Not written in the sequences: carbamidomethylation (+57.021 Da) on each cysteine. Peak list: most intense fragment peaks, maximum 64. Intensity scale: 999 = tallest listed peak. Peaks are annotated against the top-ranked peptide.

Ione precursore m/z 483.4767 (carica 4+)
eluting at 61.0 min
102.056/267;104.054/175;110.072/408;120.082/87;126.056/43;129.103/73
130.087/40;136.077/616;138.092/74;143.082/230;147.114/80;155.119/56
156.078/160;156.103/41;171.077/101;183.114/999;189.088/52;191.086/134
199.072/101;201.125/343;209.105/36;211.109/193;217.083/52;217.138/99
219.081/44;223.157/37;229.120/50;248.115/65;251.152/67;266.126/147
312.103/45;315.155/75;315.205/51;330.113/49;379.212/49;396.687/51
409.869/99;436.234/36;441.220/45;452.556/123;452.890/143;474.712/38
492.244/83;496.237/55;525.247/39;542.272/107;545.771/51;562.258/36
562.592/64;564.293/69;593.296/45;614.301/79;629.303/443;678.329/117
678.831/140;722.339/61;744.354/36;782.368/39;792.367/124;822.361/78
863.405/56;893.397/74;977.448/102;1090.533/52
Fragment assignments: 102.056 is a1 | 104.054 is immonium M | 110.072 is immonium H | 136.077 is immonium Y | 156.078 is y1 | 171.077 is int. ST-H2O | 189.088 is int. ST | 191.086 is int. SM-CO | 199.072 is int. ES-H2O | 201.125 is a2 | 209.105 is int. AH | 211.109 is b2-H2O | 217.083 is int. ES | 219.081 is int. SM | 223.157 is int. HL-CO | 229.120 is b2 | 251.152 is int. HL | 266.126 is int. GAH | 315.155 is y5 2+ | 379.212 is int. GAHL | 396.687 is y6 2+ | 409.869 is y10 3+ | 436.234 is int. AHLN | 441.220 is y3 | 452.556 is y12 3+ | 452.890 is y12 3+ 13C | 496.237 is y13 3+ | 525.247 is y14 3+ | 542.272 is y4 | 545.771 is y9 2+ | 614.301 is y10 2+ | 629.303 is y5 | 678.329 is y12 2+ | 678.831 is y12 2+ 13C | 792.367 is y6 | 863.405 is y7 | 977.448 is y8 | 1090.533 is y9
Rank 1: EVESMGAHLNAYSTREH - 0.99
PTMs: none
Formula: C80H123N25O29S
Monoisotopic mass: 1929.8639 Da
Intensity explained: 65%
Cleavages seen: 13 of 16
Stretches of unproven order: E1-V2, G6-A7, R15-E16

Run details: Taxonomy: Homo sapiens. Sample details: method: Q Exactive, LC-MS/MS. Precursors were fragmented using HCD.